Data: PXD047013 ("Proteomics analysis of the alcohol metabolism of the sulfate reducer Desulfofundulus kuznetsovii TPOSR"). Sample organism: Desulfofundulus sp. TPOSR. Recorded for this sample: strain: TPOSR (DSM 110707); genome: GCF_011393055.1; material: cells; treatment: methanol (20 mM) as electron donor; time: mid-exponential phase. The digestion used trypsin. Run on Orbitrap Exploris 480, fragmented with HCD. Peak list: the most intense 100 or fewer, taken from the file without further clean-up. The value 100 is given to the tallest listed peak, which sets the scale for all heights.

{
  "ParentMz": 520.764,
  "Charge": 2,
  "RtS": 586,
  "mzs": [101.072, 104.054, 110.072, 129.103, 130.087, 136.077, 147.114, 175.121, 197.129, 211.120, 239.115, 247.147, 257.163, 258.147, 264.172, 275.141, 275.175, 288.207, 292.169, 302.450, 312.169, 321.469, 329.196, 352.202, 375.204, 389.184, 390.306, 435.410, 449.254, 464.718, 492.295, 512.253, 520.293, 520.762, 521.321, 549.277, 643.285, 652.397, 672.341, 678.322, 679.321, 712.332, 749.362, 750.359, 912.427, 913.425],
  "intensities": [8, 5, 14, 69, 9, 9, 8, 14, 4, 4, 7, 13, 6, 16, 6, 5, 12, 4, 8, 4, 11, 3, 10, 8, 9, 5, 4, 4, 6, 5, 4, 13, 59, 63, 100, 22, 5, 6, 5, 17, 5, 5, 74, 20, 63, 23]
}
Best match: KYAEGYPGR
How sure: 0.99
Monoisotopic mass: 1039.5087 Da | Share of listed intensity explained: 39% | Bond coverage: 6 of 8 | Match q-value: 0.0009 | Observed mass: 1039.513 Da
Fragment matches: y1 = 175.121, y3 = 329.196, y6 = 678.322, y7 = 749.362, y8 = 912.427, b2 = 292.169, b5 = 549.277, b5^2 = 275.141, b6 = 712.332, y3-17 = 312.169, a2 = 264.172, precursor-17^2 = 512.253, immonium Y = 136.077, y6+i = 679.321, y7+i = 750.359, y8+i = 913.425